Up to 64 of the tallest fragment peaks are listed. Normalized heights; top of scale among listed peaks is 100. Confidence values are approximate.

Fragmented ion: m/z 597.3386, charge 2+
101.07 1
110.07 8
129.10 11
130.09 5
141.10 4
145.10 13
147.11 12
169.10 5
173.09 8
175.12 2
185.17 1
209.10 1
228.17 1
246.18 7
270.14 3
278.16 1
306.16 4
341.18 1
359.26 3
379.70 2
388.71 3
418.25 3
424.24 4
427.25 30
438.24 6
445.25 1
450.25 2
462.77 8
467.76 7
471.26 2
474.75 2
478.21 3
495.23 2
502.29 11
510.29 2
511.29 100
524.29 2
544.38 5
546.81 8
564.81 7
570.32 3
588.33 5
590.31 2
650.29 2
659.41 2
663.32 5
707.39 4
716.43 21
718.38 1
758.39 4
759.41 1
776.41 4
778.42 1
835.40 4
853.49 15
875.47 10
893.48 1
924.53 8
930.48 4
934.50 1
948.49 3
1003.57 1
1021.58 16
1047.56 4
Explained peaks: y1 (147.11), y2 (246.18), y3 (359.26), y5 (544.38), y6 (659.41), y7 (716.43), y8 (853.49), y8^2+ (427.25), y9 (924.53), y9^2+ (462.77), y10 (1021.58), y10^2+ (511.29), y11^2+ (546.81), b2 (173.09), b3 (270.14), b4 (341.18), b7 (650.29), b9 (835.40), b10 (948.49), b10^2+ (474.75), b11 (1047.56), b11^2+ (524.29), y1-18 (129.10), y1-17 (130.09), y2-18 (228.17), y8-18^2+ (418.25), y10-18 (1003.57), y10-18^2+ (502.29), b10-18 (930.48), a2 (145.10), p-18^2+ (588.33), int(AP-28) (141.10), int(AP) (169.10), int(AH) (209.10), int(PAH) (306.16), immonium H (110.07)
Top hit: TAPAHGDGKLVK
Conf.: 0.99
Modifications: none; Precursor mass error: +5.2 ppm; Share of listed intensity explained: 80%; Backbone bonds with an ion: 10 of 11; Protein match: Elongation factor G (fusA, B2UMU2); Location: 510-521; Species: Akkermansia muciniphila; Observed mass: 1192.663 Da

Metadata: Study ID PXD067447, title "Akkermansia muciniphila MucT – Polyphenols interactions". In terms of species, the sample is from Akkermansia muciniphila ATCC BAA-835. Recorded for this sample: strain: MucT (ATCC BAA-835); material: cells; medium: basal medium; treatment: vehicle control; time: 21 h. Digestion: trypsin. Instrument: Orbitrap Exploris 480, HCD.